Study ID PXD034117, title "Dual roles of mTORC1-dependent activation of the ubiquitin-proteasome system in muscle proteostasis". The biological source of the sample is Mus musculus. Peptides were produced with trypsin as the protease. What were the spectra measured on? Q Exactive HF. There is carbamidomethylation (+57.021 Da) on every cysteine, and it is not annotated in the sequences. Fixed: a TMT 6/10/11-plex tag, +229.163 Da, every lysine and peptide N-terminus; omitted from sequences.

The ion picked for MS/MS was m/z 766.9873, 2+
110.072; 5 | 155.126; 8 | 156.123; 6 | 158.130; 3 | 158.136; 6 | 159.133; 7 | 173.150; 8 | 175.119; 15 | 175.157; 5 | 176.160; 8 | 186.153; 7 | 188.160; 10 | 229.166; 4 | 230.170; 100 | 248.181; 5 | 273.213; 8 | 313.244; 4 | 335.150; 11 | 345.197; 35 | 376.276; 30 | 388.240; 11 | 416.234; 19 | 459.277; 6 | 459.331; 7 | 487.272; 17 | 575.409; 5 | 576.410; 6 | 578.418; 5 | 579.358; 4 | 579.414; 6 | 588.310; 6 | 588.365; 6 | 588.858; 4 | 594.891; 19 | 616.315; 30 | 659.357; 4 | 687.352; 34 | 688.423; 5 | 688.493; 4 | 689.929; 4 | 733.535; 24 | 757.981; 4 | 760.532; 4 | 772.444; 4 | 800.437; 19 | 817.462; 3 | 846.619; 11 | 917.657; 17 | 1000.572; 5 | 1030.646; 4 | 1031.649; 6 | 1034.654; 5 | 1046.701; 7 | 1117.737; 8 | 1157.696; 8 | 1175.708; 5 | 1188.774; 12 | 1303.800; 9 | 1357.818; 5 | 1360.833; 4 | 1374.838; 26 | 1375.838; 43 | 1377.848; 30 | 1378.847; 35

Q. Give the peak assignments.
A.
230.170,intact tag
345.197,b1
376.276,y1
388.240,a2
416.234,b2
459.277,a3
459.331,y4++
487.272,b3
594.891,y7++
616.315,b4
659.357,a5
687.352,b5
733.535,y2
757.981,parent-H2O++
772.444,a6
800.437,b6
846.619,y3
917.657,y4
1046.701,y5
1117.737,y6
1157.696,b7
1188.774,y7

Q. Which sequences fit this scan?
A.
1. DAAEAIKK [99%]

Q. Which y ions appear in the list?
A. y1, y2, y3, y4, y5, y6 and y7.